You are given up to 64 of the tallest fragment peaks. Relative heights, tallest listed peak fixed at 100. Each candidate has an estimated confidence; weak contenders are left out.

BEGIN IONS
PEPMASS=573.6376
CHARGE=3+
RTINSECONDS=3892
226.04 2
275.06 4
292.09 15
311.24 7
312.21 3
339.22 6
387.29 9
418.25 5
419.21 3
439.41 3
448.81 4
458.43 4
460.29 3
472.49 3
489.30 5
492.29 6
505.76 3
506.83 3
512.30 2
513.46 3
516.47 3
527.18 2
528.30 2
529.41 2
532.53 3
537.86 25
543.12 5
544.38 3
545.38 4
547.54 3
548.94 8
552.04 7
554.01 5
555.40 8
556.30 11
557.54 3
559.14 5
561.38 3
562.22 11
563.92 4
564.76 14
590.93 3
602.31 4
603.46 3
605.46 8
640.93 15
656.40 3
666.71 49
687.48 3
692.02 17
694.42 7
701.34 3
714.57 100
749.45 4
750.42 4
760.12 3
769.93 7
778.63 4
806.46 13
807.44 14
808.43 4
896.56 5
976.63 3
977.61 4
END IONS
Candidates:
  YQFALLSPLMHEAAK - confident, 99%
PTMs: none
Calculated monoisotopic mass: 1717.8862 Da
Precursor mass error: +2.8 ppm
Explained intensity: 36%
Cleavages seen: 7 of 14
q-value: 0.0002
Organism: Acidithiobacillus caldus
Residues the ladder does not order: Y1-Q2, L6-S7, P8-M10, E12-K15
Fragment annotation:
418.25	y4
555.40	y5
896.56	y8
448.81	y8++
548.94	y10++
605.46	y11++
640.93	y12++
714.57	y13++
292.09	b2
806.46	b7-NH3

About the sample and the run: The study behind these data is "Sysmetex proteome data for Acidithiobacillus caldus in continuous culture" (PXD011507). Sample source (organism): Acidithiobacillus caldus. Recorded for this sample: strain: DSM 8584; genome: GCF_000175575.2; setting: axenic continuous culture, 38 °C; medium: Mackintosh basal salt medium with 5 mM potassium tetrathionate, pH 2.0. Enzyme used for proteolysis: trypsin. Setup: LTQ Orbitrap Elite, CID. Fragment masses are of low resolution, good to about 0.5 m/z.